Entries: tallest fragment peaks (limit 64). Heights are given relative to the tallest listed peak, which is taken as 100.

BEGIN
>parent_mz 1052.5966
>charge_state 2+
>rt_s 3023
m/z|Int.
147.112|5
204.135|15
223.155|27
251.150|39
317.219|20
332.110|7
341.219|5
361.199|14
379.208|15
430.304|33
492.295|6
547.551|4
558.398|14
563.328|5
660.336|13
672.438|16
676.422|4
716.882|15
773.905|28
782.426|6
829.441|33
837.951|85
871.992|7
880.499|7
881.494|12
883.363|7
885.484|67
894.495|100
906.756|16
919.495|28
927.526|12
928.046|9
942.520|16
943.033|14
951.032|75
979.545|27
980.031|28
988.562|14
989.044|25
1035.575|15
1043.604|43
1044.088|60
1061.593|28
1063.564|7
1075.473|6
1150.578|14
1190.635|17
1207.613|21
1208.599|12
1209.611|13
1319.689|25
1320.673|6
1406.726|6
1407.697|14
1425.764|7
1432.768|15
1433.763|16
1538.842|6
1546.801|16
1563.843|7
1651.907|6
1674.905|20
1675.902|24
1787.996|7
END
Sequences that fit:
* HLQLAIRNDEELNKLLGK - firm
Modifications: none
Calculated mass: 2103.1800 Da
Precursor error: -0.7 ppm
Intensity explained: 75%
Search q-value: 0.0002
Neutral mass: 2103.179 Da
Order not fixed by the main ion series: H1-L2, R7-D9
Peak assignments: 147.112: y1, 204.135: y2, 223.155: a2, 251.150: b2, 317.219: y3, 361.199: b3-H2O, 379.208: b3, 430.304: y4, 492.295: b4, 558.398: y5, 563.328: b5, 660.336: b11++, 672.438: y6, 676.422: b6, 716.882: b12++, 773.905: b13++, 829.441: b14-NH3++, 837.951: b14++, 885.484: b15-H2O++, 894.495: b15++, 927.526: y16++, 942.520: b16-NH3++, 951.032: b16++, 979.545: b17++, 1043.604: y9, 1044.088: p-NH3++, 1061.593: b9, 1190.635: b10, 1319.689: b11, 1432.768: b12, 1433.763: b12 isotope, 1546.801: b13, 1674.905: b14, 1675.902: b14 isotope, 1787.996: b15

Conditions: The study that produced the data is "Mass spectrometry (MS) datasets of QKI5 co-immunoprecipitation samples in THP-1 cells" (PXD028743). This one is from Homo sapiens. Sample conditions: strain: THP-1; material: nuclear lysate; treatment: IgG control immunoprecipitation. Protein cleavage by trypsin. For these measurements the instrument was Q Exactive and fragmentation was done by HCD.